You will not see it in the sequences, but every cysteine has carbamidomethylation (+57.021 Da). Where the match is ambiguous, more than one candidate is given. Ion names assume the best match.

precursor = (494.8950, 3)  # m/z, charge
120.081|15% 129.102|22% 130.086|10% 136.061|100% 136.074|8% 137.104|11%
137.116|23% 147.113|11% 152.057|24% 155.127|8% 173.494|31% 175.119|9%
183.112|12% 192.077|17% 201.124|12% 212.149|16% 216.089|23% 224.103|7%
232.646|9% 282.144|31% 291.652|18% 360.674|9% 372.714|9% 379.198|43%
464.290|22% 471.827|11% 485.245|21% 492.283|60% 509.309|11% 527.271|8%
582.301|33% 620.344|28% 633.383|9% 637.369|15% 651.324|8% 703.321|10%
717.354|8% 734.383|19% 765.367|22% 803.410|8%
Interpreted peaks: 155.127 (y1); 212.149 (y2); 485.245 (y5); 582.301 (y6); 291.652 (y6(2+)); 282.144 (b2); 379.198 (b3); 492.283 (b4); 620.344 (b5); 734.383 (b6); 137.116 (y1-H2O); 651.324 (y7-H3PO4); 765.367 (y8-H3PO4); 717.354 (b6-NH3); 803.410 (b7-H3PO4); 464.290 (a4)
Potential peptides: {"R[Label:13C(6)15N(4)]DPLQNS[Phospho]PGSEGK[Label:13C(6)15N(2)]": 0.99}
Molecular formula: C44[13C]12H94N13[15N]6O25P
Mass error: +0.1 ppm
Matched intensity: 48%
Cleavages seen: 9 of 12
Organism: Homo sapiens

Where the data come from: The material is from Homo sapiens. The instrument used was Orbitrap Fusion.